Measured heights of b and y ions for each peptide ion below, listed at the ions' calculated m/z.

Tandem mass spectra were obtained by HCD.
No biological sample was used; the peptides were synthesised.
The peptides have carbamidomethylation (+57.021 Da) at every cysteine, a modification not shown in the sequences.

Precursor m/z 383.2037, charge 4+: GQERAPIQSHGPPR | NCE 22
mz:448.909 ab:100 "y12 3+"
mz:494.770 ab:19 "y9 2+"
mz:330.182 ab:11 "y9 3+"
mz:389.701 ab:11 "y7 2+"
mz:426.246 ab:11 "y4"
mz:446.243 ab:11 "y8 2+"
mz:186.087 ab:8 "b2"
mz:405.895 ab:7 "y11 3+"
mz:542.268 ab:6 "b5"
mz:282.156 ab:4 "y5 2+"
mz:320.164 ab:4 "b6 2+"
mz:325.672 ab:4 "y6 2+"
mz:369.224 ab:4 "y3"
mz:471.231 ab:3 "b4"
mz:491.595 ab:3 "y13 3+"
mz:650.337 ab:3 "y6"
mz:271.638 ab:2 "b5 2+"
mz:272.172 ab:2 "y2"
mz:530.288 ab:2 "y10 2+"
mz:563.305 ab:2 "y5"
mz:778.395 ab:2 "y7"
mz:213.627 ab:1 "y4 2+"
mz:236.119 ab:1 "b4 2+"

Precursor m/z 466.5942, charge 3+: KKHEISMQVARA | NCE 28
mz:544.320 ab:100 "y5"
mz:416.262 ab:96 "y4"
mz:427.731 ab:57 "b7 2+"
mz:491.761 ab:54 "b8 2+"
mz:317.193 ab:49 "y3"
mz:762.393 ab:39 "y7"
mz:318.695 ab:38 "b5 2+"
mz:362.211 ab:27 "b6 2+"
mz:571.293 ab:27 "y10 2+"
mz:675.361 ab:27 "y6"
mz:541.295 ab:17 "b9 2+"
mz:636.383 ab:15 "b5"
mz:338.184 ab:13 "y6 2+"
mz:129.102 ab:12 "b2 2+"
mz:257.197 ab:12 "b2"
mz:723.415 ab:11 "b6"
mz:523.299 ab:10 "b4"
mz:272.664 ab:8 "y5 2+"
mz:635.340 ab:8 "y11 2+"
mz:854.455 ab:8 "b7"
mz:246.156 ab:6 "y2"
mz:381.700 ab:5 "y7 2+"
mz:394.256 ab:5 "b3"
mz:208.634 ab:4 "y4 2+"
mz:438.242 ab:4 "y8 2+"
mz:262.153 ab:3 "b4 2+"
mz:875.477 ab:3 "y8"
mz:982.514 ab:3 "b8"
mz:576.813 ab:2 "b10 2+"
mz:1004.519 ab:2 "y9"

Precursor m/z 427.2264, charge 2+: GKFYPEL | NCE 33
mz:496.255 ab:100 "b4"
mz:132.102 ab:93 "y1"
mz:358.197 ab:48 "y3"
mz:186.124 ab:33 "b2"
mz:333.192 ab:26 "b3"
mz:722.351 ab:20 "b6"
mz:593.308 ab:13 "b5"
mz:297.158 ab:12 "b5 2+"
mz:261.145 ab:4 "y2"
mz:521.261 ab:3 "y4"